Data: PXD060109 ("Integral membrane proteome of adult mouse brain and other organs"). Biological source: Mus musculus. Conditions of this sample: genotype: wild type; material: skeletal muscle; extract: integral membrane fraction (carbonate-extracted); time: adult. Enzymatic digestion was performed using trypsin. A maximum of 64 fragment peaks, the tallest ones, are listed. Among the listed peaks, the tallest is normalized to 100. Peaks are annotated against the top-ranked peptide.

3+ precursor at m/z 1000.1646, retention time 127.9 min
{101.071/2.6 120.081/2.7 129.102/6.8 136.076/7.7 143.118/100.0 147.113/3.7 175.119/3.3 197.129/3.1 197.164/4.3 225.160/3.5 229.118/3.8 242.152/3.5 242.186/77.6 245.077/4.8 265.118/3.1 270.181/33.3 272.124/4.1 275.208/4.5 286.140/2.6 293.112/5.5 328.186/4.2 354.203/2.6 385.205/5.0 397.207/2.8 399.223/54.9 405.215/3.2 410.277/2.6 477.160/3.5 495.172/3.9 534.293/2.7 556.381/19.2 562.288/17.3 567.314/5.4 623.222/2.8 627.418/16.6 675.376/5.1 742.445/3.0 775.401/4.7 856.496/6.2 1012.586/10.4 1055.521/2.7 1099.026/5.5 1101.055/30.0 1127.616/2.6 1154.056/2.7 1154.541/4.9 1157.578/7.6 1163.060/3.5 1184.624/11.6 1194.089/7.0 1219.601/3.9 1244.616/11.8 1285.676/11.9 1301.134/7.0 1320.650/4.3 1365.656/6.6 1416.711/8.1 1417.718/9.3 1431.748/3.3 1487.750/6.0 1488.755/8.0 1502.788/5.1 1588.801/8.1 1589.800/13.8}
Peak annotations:
y1 +K 147.113
y2 +K 275.208
y5 +PAL 556.381
y6 +A 627.418
y7 +D 742.445
y8 +N 856.496
y10 +GV 1012.586
y11 +D 1127.616
y12 +G 1184.624
y13 +T 1285.676
y14 +M 1416.711
y15 +A 1487.750
y16 +T 1588.801
b2 +[Carbamidomethyl]-IV 270.181
b3 +E 399.223
b4 +Y 562.288
b5 +L 675.376
y1-18 129.102
a1 143.118
a2 242.186
a4 534.293
int. VE 229.118
int. DE 245.077
int. EY-28 265.118
int. DGV 272.124
int. EY 293.112
int. YLQ 405.215
int. PALK 410.277
int. SYDE 495.172
immonium Q 101.071
immonium Y 136.076
y14 M+1 1417.718
y15 M+1 1488.755
y16 M+1 1589.800
ID: [Carbamidomethyl]-IVEYLQSYDEITAMTGDGVNDAPALKK
Estimated probability: 0.75